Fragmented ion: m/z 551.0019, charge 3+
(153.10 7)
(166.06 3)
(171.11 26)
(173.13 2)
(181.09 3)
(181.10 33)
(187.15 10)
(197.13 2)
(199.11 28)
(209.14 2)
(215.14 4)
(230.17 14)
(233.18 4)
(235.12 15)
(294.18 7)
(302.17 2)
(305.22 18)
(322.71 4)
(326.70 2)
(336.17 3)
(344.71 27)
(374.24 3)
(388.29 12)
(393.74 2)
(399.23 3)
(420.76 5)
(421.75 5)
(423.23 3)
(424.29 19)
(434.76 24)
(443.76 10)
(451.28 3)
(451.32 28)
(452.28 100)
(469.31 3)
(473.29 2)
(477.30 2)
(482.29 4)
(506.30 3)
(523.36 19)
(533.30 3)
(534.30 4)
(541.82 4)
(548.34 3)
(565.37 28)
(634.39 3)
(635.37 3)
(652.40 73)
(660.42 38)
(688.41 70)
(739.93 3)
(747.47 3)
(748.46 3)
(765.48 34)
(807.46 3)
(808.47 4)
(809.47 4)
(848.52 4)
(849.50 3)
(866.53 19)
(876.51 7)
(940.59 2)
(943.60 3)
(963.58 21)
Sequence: (+304.21)-FVHPTLSNK(+304.21), 0.99
Elemental formula: C64[13C]14H125N15[15N]4O19 | Calculated monoisotopic mass: 1649.9750 Da | Bond coverage: 7 of 8 | Species: Mus musculus | Observed mass: 1649.984 Da | Order not fixed by the main ion series: V2-H3
What each peak is: 451.32 y1; 565.37 y2; 652.40 y3; 326.70 y3++; 765.48 y4; 866.53 y5; 963.58 y6; 482.29 y6++; 452.28 b1; 688.41 b3; 344.71 b3++; 443.76 b5++; 548.34 y2-NH3; 634.39 y3-H2O; 635.37 y3-NH3; 747.47 y4-H2O; 748.46 y4-NH3; 374.24 y4-H2O++; 848.52 y5-H2O; 849.50 y5-NH3; 473.29 y6-H2O++; 541.82 y7-H2O++; 434.76 b5-H2O++; 424.29 a1; 523.36 a2; 660.42 a3; 171.11 int. PT-CO; 181.10 int. PT-H2O; 187.15 int. TL-CO; 197.13 int. TL-H2O; 199.11 int. PT; 215.14 int. TL; 235.12 int. HP; 302.17 int. TLS; 336.17 int. HPT; 399.23 int. PTLS; 305.22 cleaved tag

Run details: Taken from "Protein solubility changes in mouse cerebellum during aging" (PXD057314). Organism of origin: Mus musculus. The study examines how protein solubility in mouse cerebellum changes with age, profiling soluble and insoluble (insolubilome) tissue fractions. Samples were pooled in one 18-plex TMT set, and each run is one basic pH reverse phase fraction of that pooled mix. Conditions of this sample: run type: fraction series; material: cerebellum; fraction: 30. Digestion was done with trypsin. Fragmentation by HCD; spectra measured on Orbitrap Exploris 480.